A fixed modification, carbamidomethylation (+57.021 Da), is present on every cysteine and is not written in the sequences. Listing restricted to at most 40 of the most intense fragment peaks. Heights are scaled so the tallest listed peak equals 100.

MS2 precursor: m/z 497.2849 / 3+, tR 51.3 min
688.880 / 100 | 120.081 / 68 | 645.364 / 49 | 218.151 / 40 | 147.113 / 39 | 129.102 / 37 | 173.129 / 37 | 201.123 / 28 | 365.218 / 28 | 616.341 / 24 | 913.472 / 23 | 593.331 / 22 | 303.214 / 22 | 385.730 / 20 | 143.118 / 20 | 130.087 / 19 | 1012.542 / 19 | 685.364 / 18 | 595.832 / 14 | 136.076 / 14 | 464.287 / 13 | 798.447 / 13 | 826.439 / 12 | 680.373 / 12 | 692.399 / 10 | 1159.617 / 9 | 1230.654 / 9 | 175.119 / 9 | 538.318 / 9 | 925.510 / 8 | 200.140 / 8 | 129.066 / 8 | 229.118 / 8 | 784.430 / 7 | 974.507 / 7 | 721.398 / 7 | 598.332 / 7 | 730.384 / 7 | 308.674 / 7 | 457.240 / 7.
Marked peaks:
147.113 y1 +K
218.151 y2 +A
365.218 y3 +F
464.287 y4 +V
593.331 y5 +E
692.399 y6 +V
538.318 y9^2 +RNL
595.832 y10^2 +D
645.364 y11^2 +V
688.880 y12^2 +S
201.123 b2 +LS
685.364 b6
798.447 b7 +L
129.102 y1-H2O
130.087 y1-NH3
200.140 y2-H2O
680.373 y12-NH3^2
173.129 a2
229.118 VE internal
120.081 Imm-F
Interpretation: LSVDRNLVEVFAK [secure]
Modified residues: none; Formula: C67H112N18O20; Bond coverage: 11 of 12; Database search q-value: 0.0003; Order taken from the database: R5-N6

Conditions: Cleavage enzyme: trypsin. What were the spectra measured on? Q Exactive HF.